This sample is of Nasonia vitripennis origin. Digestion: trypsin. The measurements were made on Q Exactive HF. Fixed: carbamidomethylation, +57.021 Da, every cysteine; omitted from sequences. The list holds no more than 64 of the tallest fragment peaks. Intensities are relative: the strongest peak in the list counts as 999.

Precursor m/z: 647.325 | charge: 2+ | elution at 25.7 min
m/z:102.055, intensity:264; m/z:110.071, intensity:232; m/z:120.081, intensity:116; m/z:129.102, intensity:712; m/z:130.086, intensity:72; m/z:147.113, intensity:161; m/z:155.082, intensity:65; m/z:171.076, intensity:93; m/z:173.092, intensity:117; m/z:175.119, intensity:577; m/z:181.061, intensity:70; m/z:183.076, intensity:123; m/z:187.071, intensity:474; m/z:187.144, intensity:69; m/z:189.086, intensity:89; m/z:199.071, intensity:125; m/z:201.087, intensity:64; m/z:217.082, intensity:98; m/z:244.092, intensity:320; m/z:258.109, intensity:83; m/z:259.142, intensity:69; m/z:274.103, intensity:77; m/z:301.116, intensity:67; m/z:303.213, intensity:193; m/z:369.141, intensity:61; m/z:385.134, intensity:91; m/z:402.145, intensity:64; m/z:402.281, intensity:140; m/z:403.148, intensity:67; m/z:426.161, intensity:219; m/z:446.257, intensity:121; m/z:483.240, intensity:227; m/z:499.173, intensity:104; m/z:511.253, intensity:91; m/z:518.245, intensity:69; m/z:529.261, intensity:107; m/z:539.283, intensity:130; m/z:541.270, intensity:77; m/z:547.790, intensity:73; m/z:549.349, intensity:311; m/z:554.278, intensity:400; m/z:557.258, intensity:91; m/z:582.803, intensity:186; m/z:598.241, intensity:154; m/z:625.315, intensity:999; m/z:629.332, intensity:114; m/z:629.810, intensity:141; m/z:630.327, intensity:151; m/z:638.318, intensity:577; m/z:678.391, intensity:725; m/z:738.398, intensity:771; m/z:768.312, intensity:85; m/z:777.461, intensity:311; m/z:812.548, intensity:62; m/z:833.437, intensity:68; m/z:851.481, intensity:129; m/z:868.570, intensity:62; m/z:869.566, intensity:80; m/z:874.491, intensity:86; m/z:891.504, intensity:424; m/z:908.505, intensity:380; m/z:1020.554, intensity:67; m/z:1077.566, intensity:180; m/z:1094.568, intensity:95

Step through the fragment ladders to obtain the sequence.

From precursor m/z 647.325 and charge 2+, the neutral mass comes to 1292.635 Da.

y series from the C-terminal end, starting value H2O + H+ (19.018):
y1 175.119: +156.101 = R
y2 303.213: +128.094 = K
y3 402.281: +99.068 = V
y4 549.349: +147.068 = F
y5 678.391: +129.042 = E
y6 777.461: +99.070 = V
y7 891.504: +114.043 = N
y8 1020.554: +129.050 = E
y9 1077.566: +57.012 = G
From the last y ion up to MH+: 216.08 = tentatively D + T, or E + S, order unknown

b ions in order from the N-terminus, measured from a proton (1.007):
b2 217.082: +216.075 = tentatively D + T, or E + S, order unknown
b3 274.103: +57.021 = G
b4 403.148: +129.045 = E

Combined: <gap 216.075>GENVEFVKR. These steps give only the mass of each gap.

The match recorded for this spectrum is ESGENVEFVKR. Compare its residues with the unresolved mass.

216.075 = ES (calculated 216.075)
Total: 1292.636 Da calculated, 1292.635 Da from the precursor.

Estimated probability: 99%
Matched peaks: a1 102.055, F immonium 120.081, y1 175.119, int GE 187.071, a2 189.086, b2-H2O 199.071, b2 217.082, int EN 244.092, b3 274.103, int GEN 301.116, y2 303.213, b4-H2O 385.134, y3 402.281, b4 403.148, y7(2+) 446.257, b5-H2O 499.173, y9(2+) 539.283, y4 549.349, y10(2+) 582.803, b6-H2O 598.241, prec-H2O(2+) 638.318, y5 678.391, y6 777.461, y7 891.504, y8 1020.554, y9 1077.566
Probable co-eluting peptide: EAGEGLIAAGNHR, charge 2, m/z 647.83; its peaks: b2 201.087, b3 258.109, y4 483.240, y5 554.278, b6 557.258, y6 625.315, y7 738.398, y8 851.481, y9 908.505, y11 1094.568